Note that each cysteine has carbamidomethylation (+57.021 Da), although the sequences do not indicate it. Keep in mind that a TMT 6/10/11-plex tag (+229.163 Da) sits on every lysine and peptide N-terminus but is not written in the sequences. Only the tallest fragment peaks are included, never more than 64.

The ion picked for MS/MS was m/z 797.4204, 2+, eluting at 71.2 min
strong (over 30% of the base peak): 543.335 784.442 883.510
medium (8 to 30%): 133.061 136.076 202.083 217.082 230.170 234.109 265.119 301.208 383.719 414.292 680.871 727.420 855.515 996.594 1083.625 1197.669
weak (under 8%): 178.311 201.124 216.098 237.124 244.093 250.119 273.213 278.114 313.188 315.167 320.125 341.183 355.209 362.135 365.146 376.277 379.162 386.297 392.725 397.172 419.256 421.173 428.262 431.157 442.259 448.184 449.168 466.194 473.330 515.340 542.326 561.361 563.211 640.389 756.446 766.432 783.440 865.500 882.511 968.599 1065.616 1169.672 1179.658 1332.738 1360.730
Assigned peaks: 133.061 y1+, 234.109 y2+, 397.172 y3+, 301.208 b1+, 414.292 b2+, 543.335 b3+, 640.389 b4+, 727.420 b5+, 784.442 b6+, 883.510 b7+, 996.594 b8+, 1083.625 b9+, 1197.669 b10+, 1360.730 b11+, 216.098 y2-H2O+, 217.082 y2-NH3+, 379.162 y3-H2O+, 766.432 b6-H2O+, 865.500 b7-H2O+, 1065.616 b9-H2O+, 1179.658 b10-H2O+, 273.213 a1+, 386.297 a2+, 515.340 a3+, 756.446 a6+, 855.515 a7+, 968.599 a8+, 1169.672 a10+, 1332.738 a11+, 201.124 int. IS, 202.083 int. SN, 237.124 int. YT-CO, 250.119 int. NY-CO, 265.119 int. YT, 278.114 int. NY, 315.167 int. ISN, 341.183 int. PSGV, 365.146 int. SNY, 466.194 int. SNYT, 136.076 imm Y, 230.170 cleaved tag
Best candidate: ALEPSGVISNYTN (confidence 99%)
Formula: C67[13C]4H113N16[15N]O24
Monoisotopic mass: 1592.8249 Da
Error: +0.8 ppm
Measured neutral mass: 1592.826 Da

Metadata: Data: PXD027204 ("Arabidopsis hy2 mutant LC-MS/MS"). The sample material stems from Arabidopsis thaliana. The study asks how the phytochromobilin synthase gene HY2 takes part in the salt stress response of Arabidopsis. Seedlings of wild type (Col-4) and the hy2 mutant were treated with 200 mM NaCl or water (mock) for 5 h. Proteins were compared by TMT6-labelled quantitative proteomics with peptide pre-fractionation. Sample conditions: strain: Col-4; material: seedlings; genotype: wild type; medium: half-strength Murashige and Skoog, 1% sucrose, agar; fraction: 5. Digestion protease: trypsin. Instrument and fragmentation method: Orbitrap Fusion Lumos, HCD.